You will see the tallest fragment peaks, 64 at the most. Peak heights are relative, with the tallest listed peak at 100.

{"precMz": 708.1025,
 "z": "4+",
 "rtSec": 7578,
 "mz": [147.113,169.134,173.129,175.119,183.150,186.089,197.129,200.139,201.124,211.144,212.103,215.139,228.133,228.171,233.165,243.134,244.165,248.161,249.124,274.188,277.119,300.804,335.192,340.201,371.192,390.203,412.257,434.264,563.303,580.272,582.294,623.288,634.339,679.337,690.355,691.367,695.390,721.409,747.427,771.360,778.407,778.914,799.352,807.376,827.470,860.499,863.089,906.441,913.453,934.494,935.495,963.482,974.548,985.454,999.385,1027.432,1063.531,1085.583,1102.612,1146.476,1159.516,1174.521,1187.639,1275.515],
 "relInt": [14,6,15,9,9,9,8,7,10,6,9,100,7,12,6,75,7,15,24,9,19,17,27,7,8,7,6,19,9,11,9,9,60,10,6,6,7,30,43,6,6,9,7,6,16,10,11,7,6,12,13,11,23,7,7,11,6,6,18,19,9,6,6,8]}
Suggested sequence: IEFEGQSVDFVDPNKQNLIAEVSTK with a sodium ion in place of a proton (+21.982 Da); the site is not settled (highly likely)
From protein: Carbamoyl-phosphate synthase [ammonia], mitochondrial (Cps1, P07756)
Protein's organism: Rattus norvegicus
Precursor neutral mass: 2828.381 Da
Peak identities: y1 147.113, int GQ 186.089, int NL-CO 200.139, int PN 212.103, a2 215.139, int NL 228.133, b2 243.134, y2 248.161, int EF-CO 249.124, int EF 277.119, y3 335.192, int PNK 340.201, b3 390.203, int NLIA 412.257, y4 434.264, y5 563.303, y6 634.339, y13^2+ 721.409, y7 747.427, y14^2+ 778.914, y8 860.499, y23^3+ 863.089, y9 974.548, b17^2+ 985.454, b9 1027.432, y19^2+ 1063.531, y10-NH3 1085.583, y10 1102.612, b10 1174.521

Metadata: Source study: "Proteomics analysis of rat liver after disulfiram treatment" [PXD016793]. Organism of origin: Rattus norvegicus. Sample details: strain: Sprague-Dawley; material: liver; treatment: none (standard diet alone); dose: 0 mg/kg body weight; medium: standard diet; time: 12 weeks. Enzymatic digestion was performed using trypsin. Run on Q Exactive, fragmented with HCD.